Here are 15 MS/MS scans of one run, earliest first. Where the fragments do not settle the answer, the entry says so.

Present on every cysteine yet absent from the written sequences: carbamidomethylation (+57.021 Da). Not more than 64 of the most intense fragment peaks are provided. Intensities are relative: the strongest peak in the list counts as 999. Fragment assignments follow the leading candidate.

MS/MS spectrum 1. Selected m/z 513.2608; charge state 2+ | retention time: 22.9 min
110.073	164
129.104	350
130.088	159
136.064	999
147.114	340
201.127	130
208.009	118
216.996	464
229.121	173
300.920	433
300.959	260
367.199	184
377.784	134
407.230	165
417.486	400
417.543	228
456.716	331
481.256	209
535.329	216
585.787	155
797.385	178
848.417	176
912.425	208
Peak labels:
m/z 147.114: y1
m/z 407.230: y3
m/z 535.329: y4
m/z 797.385: y6
m/z 912.425: y7
m/z 456.716: y7^2
m/z 229.121: b2
m/z 129.104: y1-H2O
m/z 130.088: y1-NH3
m/z 848.417: y7-CH4SO
m/z 201.127: a2
m/z 481.256: precursor-CH4SO^2
Best candidate: IDM[Oxidation]DKPYK
Posterior probability: 0.90
Runners-up: none
Molecular formula: C45H72N10O15S
Mass error: +16.7 ppm
Bonds covered: 5 of 7
Measured neutral mass: 1024.507 Da

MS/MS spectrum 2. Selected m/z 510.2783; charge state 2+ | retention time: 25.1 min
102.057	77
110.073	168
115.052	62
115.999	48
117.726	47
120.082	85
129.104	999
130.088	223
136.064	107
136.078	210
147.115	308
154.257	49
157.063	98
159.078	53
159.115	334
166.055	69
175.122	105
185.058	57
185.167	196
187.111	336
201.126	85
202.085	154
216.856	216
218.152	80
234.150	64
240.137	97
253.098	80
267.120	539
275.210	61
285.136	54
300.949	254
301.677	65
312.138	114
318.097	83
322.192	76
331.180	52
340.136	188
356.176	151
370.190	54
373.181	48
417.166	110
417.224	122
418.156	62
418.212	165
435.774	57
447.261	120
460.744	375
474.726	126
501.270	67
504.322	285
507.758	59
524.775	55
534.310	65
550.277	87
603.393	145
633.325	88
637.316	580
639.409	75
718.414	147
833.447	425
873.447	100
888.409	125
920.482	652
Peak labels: nothing assigned
Best candidate: no peptide assigned
Measured neutral mass: 1018.542 Da

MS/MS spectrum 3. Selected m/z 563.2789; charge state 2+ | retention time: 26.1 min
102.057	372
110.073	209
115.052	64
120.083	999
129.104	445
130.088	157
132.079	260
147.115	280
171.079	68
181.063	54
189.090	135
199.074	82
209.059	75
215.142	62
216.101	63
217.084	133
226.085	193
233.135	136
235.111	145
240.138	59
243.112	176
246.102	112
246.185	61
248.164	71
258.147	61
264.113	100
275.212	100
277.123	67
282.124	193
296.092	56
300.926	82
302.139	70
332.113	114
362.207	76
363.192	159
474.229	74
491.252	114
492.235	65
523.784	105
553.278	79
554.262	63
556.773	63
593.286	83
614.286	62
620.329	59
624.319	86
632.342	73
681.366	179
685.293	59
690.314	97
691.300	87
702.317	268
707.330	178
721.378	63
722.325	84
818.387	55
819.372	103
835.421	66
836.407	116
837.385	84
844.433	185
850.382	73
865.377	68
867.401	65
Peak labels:
m/z 147.115: y1
m/z 248.164: y2
m/z 362.207: y3
m/z 681.366: y6
m/z 844.433: y7
m/z 491.252: y8^2
m/z 282.124: b3
m/z 129.104: y1-H2O
m/z 130.088: y1-NH3
m/z 264.113: b3-H2O
m/z 110.073: immonium H
Best candidate: GSHYGYVNTK
Posterior probability: 0.95
Runners-up: none
Molecular formula: C50H72N14O16
Mass error: +16.1 ppm
Bonds covered: 6 of 9
Measured neutral mass: 1124.543 Da

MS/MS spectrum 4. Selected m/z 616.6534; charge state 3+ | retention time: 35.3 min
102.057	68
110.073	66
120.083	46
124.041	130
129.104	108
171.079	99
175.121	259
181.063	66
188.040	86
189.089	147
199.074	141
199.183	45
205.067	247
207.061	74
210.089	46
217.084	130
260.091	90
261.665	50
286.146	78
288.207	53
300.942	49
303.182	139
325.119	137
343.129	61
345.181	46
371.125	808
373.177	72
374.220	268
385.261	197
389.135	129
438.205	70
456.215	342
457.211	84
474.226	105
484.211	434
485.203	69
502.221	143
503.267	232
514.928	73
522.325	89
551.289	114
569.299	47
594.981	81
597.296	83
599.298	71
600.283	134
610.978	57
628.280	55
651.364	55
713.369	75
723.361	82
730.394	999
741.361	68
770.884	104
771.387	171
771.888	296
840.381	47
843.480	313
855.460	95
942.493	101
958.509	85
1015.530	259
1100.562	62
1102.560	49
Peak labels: nothing assigned
Best candidate: unidentified
Measured neutral mass: 1846.938 Da

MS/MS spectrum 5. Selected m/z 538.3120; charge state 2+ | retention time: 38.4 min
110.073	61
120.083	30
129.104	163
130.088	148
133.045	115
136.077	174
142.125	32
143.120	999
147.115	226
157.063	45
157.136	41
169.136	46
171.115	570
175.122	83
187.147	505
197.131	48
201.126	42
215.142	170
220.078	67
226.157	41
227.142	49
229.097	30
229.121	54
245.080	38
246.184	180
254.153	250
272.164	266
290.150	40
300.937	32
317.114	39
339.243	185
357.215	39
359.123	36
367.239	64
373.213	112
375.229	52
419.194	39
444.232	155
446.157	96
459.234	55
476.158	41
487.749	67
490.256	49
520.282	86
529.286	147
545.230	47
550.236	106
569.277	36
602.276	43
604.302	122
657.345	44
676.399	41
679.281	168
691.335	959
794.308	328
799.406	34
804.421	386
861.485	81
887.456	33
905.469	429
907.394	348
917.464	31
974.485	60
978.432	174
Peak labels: nothing assigned
Best candidate: no peptide assigned
Measured neutral mass: 1074.609 Da

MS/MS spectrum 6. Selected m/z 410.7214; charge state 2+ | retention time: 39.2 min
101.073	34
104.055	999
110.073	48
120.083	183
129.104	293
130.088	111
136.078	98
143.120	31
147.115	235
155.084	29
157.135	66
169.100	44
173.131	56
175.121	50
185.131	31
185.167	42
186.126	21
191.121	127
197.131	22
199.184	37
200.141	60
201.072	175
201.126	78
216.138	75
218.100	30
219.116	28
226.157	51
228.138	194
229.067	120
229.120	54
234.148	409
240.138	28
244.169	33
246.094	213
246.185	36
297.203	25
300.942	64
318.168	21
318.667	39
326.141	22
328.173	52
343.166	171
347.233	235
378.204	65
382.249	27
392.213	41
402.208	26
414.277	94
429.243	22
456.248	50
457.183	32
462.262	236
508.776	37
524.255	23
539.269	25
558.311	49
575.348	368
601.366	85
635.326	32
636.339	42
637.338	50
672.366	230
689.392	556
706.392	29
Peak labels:
m/z 147.115: y1
m/z 234.148: y2
m/z 347.233: y3
m/z 462.262: y4
m/z 575.348: y5
m/z 689.392: y6
m/z 246.094: b2
m/z 129.104: y1-H2O
m/z 130.088: y1-NH3
m/z 216.138: y2-H2O
m/z 672.366: y6-NH3
m/z 229.067: b2-NH3
m/z 457.183: b4-NH3
m/z 218.100: a2
m/z 402.208: precursor-NH3^2
m/z 173.131: int(IS-CO)
m/z 200.141: int(NL-CO)
m/z 201.126: int(IS)
m/z 228.138: int(NL)
m/z 229.120: int(LD)
m/z 343.166: int(NLD)
m/z 429.243: int(LDIS)
m/z 456.248: int(NLDI)
m/z 104.055: immonium M
Best candidate: MNLDISK
Posterior probability: 0.98
Runners-up: none
Molecular formula: C34H61N9O12S
Mass error: +14.9 ppm
Bonds covered: 6 of 6
Measured neutral mass: 819.428 Da

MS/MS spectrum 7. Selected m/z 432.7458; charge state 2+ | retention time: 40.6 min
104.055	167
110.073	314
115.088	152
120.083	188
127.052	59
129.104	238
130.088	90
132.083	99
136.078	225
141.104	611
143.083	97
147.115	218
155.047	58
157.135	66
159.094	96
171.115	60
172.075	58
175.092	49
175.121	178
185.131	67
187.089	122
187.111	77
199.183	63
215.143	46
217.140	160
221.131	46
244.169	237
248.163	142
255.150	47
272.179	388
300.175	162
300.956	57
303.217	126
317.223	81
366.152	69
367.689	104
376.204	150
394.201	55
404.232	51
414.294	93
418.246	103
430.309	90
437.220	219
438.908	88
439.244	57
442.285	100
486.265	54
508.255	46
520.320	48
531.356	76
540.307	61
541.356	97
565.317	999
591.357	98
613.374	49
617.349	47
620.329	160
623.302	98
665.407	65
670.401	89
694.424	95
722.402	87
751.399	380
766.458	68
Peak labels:
m/z 147.115: y1
m/z 244.169: y2
m/z 520.320: y4
m/z 591.357: y5
m/z 722.402: y6
m/z 143.083: b2
m/z 129.104: y1-H2O
m/z 130.088: y1-NH3
m/z 115.088: a2
m/z 104.055: immonium M
m/z 136.078: immonium Y
Best candidate: AAMAYLPK
Posterior probability: 0.75
Runners-up: none
Measured neutral mass: 863.477 Da

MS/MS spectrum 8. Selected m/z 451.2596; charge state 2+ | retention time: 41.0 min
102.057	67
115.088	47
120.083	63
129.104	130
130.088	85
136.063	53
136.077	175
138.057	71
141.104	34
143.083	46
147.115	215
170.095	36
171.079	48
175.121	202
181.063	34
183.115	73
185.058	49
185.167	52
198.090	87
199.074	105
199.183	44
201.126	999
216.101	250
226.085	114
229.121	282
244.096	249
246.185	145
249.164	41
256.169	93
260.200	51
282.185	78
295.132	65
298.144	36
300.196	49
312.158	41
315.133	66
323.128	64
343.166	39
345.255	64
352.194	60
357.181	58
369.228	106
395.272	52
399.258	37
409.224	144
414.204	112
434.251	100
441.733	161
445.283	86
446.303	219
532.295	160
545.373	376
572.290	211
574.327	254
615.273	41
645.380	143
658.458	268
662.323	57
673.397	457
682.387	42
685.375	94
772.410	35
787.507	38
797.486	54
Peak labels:
m/z 147.115: y1
m/z 260.200: y2
m/z 445.283: y4
m/z 574.327: y5
m/z 673.397: y6
m/z 229.121: b2
m/z 129.104: y1-H2O
m/z 130.088: y1-NH3
m/z 201.126: a2
m/z 300.196: a3
m/z 315.133: int(ENA)
m/z 343.166: int(VEN)
m/z 414.204: int(VENA)
m/z 102.057: immonium E
Best candidate: DLVENAIK
Posterior probability: 0.80
Runners-up: none
Measured neutral mass: 900.505 Da
Looks chimeric with: QSIYSFR (2+), giving y1 175.121, b2 216.101, y3 409.224, y4 572.290, y5 685.375, y6 772.410

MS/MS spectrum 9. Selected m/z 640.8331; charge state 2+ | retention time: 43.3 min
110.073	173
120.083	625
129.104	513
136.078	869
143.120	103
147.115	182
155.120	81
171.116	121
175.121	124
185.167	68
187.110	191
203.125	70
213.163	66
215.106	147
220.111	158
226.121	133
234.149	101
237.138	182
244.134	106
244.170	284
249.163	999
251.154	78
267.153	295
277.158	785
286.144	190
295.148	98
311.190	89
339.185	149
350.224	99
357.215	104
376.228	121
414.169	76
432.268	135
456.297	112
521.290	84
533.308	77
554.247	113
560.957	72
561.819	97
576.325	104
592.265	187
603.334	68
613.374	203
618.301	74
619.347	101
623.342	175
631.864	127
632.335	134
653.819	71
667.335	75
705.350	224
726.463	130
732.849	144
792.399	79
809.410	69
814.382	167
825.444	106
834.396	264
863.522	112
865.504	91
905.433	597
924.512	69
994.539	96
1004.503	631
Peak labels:
m/z 147.115: y1
m/z 592.265: y5
m/z 705.350: y6
m/z 834.396: y7
m/z 905.433: y8
m/z 1004.503: y9
m/z 277.158: b2
m/z 376.228: b3
m/z 129.104: y1-H2O
m/z 249.163: a2
m/z 136.078: immonium Y
Best candidate: YLVAELSNDEK
Posterior probability: 0.95
Runners-up: none
Molecular formula: C56H89N13O21
Mass error: +17.2 ppm
Bonds covered: 6 of 10
Measured neutral mass: 1279.652 Da
Looks chimeric with: DVAMHIAAINPK (2+), giving b2 215.106, y2 244.170, b3 286.144, b5 554.247, y6 613.374, b6 667.335, y7 726.463, b8 809.410, y8 863.522

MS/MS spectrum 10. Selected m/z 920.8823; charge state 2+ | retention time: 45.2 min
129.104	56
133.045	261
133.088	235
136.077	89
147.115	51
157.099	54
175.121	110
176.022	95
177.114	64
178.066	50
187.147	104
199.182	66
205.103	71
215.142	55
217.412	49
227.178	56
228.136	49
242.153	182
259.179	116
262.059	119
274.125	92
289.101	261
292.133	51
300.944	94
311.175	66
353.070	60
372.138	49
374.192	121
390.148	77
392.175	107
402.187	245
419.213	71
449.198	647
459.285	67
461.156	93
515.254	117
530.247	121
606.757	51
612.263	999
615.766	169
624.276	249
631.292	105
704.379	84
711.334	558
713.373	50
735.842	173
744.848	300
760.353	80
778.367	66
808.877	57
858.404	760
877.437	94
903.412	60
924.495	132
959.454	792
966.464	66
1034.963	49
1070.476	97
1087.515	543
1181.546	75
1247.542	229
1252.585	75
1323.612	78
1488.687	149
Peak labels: nothing assigned
Best candidate: unidentified
Measured neutral mass: 1839.750 Da

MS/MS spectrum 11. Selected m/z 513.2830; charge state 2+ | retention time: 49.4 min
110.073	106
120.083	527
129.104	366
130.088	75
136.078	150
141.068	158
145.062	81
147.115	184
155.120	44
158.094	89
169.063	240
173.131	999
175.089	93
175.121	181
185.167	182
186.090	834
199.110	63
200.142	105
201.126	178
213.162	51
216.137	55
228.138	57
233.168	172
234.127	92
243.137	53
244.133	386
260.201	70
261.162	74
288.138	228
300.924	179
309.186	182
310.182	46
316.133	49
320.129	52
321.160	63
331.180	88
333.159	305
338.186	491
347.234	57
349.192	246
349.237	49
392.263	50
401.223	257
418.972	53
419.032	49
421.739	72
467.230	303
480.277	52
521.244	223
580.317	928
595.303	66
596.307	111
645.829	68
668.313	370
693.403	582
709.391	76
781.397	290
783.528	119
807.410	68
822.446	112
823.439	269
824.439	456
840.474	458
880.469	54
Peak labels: nothing assigned
Best candidate: no peptide assigned
Measured neutral mass: 1024.551 Da

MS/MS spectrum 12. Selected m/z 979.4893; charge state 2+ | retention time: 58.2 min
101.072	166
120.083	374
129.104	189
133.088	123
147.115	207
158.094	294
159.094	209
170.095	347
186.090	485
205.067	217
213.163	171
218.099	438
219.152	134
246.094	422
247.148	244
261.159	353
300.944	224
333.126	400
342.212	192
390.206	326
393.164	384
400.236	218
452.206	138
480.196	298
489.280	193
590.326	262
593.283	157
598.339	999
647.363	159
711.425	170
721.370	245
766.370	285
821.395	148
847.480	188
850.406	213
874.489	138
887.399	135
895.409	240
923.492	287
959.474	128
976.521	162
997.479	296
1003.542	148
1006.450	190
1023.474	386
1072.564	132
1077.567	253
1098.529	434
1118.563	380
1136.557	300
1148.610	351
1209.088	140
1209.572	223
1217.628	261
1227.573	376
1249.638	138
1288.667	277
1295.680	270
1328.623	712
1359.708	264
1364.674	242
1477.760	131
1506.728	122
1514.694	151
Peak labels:
m/z 147.115: y1
m/z 647.363: y5
m/z 847.480: y7
m/z 976.521: y8
m/z 1077.567: y9
m/z 1148.610: y10
m/z 1295.680: y11
m/z 129.104: y1-H2O
m/z 120.083: immonium F
m/z 159.094: immonium W
Best candidate: CIKNM[Oxidation]FATESIWNSIK
Posterior probability: 0.90
Runners-up: none
Molecular formula: C86H136N22O26S2
Mass error: +10.4 ppm
Bonds covered: 7 of 15
Measured neutral mass: 1956.964 Da

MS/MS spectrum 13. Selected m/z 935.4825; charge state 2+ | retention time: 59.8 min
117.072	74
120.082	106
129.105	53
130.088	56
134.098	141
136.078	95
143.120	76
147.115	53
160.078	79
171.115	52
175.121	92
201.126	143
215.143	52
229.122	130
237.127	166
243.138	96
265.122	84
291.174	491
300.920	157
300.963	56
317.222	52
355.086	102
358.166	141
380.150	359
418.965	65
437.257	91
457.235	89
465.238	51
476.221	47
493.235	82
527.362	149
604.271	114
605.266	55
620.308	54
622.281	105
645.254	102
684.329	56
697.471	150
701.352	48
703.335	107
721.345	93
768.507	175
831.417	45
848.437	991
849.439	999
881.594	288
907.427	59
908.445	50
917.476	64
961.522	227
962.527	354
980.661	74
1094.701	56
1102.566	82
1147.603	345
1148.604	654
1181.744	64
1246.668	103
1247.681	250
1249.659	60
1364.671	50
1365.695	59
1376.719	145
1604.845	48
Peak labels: nothing assigned
Best candidate: no confident match
Measured neutral mass: 1868.950 Da

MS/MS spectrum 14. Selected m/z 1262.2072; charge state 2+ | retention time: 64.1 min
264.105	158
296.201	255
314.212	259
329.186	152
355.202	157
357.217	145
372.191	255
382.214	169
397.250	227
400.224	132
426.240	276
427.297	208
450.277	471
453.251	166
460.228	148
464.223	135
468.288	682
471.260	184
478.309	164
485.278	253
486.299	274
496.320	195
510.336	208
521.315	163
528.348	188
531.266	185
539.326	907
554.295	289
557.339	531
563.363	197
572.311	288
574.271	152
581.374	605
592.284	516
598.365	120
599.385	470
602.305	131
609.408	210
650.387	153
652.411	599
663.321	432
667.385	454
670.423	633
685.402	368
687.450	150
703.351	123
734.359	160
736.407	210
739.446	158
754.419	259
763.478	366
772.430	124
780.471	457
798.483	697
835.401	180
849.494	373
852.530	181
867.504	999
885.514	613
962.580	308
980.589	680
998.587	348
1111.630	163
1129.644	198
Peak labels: nothing assigned
Best candidate: unidentified
Measured neutral mass: 2522.400 Da

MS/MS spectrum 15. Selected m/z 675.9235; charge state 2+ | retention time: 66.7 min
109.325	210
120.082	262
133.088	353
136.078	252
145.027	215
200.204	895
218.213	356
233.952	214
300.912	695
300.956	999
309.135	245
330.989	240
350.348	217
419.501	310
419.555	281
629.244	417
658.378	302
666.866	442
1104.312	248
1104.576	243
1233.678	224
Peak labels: nothing assigned
Best candidate: no peptide assigned
Measured neutral mass: 1349.832 Da

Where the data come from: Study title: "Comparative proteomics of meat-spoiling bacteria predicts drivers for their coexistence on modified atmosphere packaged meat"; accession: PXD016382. The proteins had been digested by trypsin. Fragment spectra were generated by HCD and measured on Q Exactive HF-X.